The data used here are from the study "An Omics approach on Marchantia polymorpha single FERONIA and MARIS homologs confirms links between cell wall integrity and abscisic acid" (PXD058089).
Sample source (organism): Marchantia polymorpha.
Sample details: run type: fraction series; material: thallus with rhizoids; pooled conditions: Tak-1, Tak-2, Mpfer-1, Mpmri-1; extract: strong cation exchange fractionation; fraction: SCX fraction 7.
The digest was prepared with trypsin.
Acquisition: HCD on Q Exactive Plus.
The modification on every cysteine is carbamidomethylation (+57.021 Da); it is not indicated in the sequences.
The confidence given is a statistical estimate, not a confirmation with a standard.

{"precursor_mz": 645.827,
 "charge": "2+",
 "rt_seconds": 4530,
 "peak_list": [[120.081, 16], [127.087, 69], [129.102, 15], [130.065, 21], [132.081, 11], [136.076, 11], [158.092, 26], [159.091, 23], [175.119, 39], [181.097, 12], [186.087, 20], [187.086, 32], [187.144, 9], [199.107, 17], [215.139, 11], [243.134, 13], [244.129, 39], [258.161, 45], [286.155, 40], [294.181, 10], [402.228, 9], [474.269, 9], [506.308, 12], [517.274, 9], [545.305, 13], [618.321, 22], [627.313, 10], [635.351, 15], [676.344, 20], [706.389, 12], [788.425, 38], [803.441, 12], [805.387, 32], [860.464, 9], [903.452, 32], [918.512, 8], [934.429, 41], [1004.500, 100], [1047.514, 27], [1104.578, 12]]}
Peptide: SGVLEEMAAVER
Posterior probability: 90%
Modified residues: none
Molecular formula: C53H91N15O20S
Explained intensity: 27%
Bond coverage: 7 of 11
From protein: PI-PLC Y-box domain-containing protein (AXG93_2423s1040, A0A176VNN2)
Organism: Marchantia polymorpha
Neutral mass: 1289.639 Da
Specificity: one end was not made by the enzyme
Order not shown by the fragments: S1-V3, A9-E11
Ion assignments: {"158.09": "y(1)-NH3", "175.12": "y(1)", "244.13": "b(3)", "474.27": "y(4)", "545.31": "y(5)", "676.34": "y(6)", "805.39": "y(7)", "934.43": "y(8)", "1047.51": "y(9)"}